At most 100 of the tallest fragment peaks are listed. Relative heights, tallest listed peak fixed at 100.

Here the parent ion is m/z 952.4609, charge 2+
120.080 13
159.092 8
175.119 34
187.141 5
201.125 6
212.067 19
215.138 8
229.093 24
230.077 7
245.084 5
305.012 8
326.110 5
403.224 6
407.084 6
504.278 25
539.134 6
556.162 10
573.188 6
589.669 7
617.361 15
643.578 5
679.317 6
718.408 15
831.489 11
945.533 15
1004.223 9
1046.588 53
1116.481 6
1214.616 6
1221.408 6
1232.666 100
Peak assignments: 159.09 immonium W, 175.12 y1, 212.07 b2-NH3, 215.14 int(LT), 229.09 b2, 230.08 int(ND), 326.11 b3-NH3, 403.22 y3, 504.28 y4, 556.16 b5-NH3, 573.19 b5, 617.36 y5, 718.41 y6, 831.49 y7, 945.53 y8, 1046.59 y9, 1232.67 y10
Candidates, best first:
  NNNDDVWTNLTLTLDR	0.99
Modified residues: none
Elemental formula: C80H126N24O30
Monoisotopic mass: 1902.9072 Da
Error: +0.0 ppm
Protein match: Immunity protein YezG (yezG, C0H3X4)
Taxon: Bacillus subtilis
Observed mass: 1902.907 Da
Order not shown by the fragments: N3-D5, L14-D15

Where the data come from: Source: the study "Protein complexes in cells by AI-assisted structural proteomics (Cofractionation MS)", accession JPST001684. Material from Bacillus subtilis subsp. subtilis str. 168 was analysed. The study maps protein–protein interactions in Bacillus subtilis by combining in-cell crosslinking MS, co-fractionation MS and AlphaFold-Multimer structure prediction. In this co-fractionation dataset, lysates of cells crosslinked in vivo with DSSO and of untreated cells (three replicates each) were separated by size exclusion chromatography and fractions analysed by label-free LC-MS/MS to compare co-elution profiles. Experimental condition: strain: 168. Peptides were generated by digestion with trypsin. The peptides were measured on Q Exactive.